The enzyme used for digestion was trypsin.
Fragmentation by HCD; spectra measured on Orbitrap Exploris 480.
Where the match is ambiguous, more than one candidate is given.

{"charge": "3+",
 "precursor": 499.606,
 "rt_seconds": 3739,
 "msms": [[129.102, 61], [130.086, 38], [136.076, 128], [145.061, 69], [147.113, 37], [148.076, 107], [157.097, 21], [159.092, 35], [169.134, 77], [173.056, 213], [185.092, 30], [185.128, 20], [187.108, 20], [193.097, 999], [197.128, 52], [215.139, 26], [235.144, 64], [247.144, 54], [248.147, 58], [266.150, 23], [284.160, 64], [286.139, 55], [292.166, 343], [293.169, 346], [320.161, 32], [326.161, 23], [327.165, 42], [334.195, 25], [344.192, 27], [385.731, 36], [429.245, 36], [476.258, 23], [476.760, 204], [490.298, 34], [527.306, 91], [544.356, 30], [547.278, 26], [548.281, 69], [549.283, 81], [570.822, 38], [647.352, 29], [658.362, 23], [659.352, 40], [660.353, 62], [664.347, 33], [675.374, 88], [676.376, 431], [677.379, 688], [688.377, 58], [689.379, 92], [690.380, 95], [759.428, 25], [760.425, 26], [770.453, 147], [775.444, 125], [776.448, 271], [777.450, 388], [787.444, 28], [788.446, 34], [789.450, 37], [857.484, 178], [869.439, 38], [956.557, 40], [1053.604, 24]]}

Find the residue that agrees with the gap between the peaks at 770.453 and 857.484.
The separation is 87.031, consistent with serine (S) at residue mass 87.032.

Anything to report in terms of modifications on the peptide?
Yes, it is modified: carbamylation on the N-terminus.

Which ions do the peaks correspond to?
y1	147.113
y4	544.356
y6	770.453
y6++	385.731
y7	857.484
y7++	429.245
y8	956.557
y9	1053.604
y9++	527.306
y10++	570.822
b1	173.056
b2	286.139
y1-H2O	129.102
y1-NH3	130.086
a1	145.061

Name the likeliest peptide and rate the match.
#1 [Carbamyl]-ELASPVSPELRQK: 85%
#2 something unlisted: 15%

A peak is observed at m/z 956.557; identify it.
mz=956.557; ion=y8; description=the last 8 residues (VSPELRQK), charge 1+

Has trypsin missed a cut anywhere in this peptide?
Total missed: 1 (after R11).

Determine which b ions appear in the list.
b1 and b2.

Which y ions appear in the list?
y1, y4, y6, y7, y8, y9 and y10.